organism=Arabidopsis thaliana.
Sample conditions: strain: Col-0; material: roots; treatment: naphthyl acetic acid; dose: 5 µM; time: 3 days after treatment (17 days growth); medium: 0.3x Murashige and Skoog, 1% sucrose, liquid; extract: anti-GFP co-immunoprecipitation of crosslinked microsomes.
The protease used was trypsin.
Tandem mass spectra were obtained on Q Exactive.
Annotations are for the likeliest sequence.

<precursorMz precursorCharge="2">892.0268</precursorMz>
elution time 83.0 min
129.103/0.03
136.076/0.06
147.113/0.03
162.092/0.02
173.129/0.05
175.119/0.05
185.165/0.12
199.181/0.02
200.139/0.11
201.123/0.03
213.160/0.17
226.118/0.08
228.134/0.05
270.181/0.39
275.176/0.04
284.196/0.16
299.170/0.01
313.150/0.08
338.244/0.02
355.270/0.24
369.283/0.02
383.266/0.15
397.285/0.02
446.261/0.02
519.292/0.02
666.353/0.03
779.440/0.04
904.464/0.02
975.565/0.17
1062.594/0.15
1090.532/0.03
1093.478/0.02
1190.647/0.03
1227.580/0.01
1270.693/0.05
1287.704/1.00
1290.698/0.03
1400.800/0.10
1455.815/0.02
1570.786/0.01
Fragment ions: 175.12 [y1], 519.29 [y5], 666.35 [y6], 779.44 [y7], 975.57 [y9], 1062.59 [y10], 1190.65 [y11], 1287.70 [y12], 1400.80 [y13], 213.16 [b2], 270.18 [b3], 383.27 [b4], 1270.69 [y12-17], 185.17 [a2], 355.27 [a4], 173.13 [int(TV-28)], 201.12 [int(TV)], 226.12 [int(PQ)], 284.20 [int(LGI)], 313.15 [int(PQS)]
Potential peptides:
* VLGIIPQSPVLFSGTVR (prob. 99%)
Molecular formula: C83H139N21O22; Calculated monoisotopic mass: 1782.0404 Da; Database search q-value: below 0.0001; Precursor neutral mass: 1782.039 Da; Order not shown by the fragments: V1-L2, P9-V10, S13-V16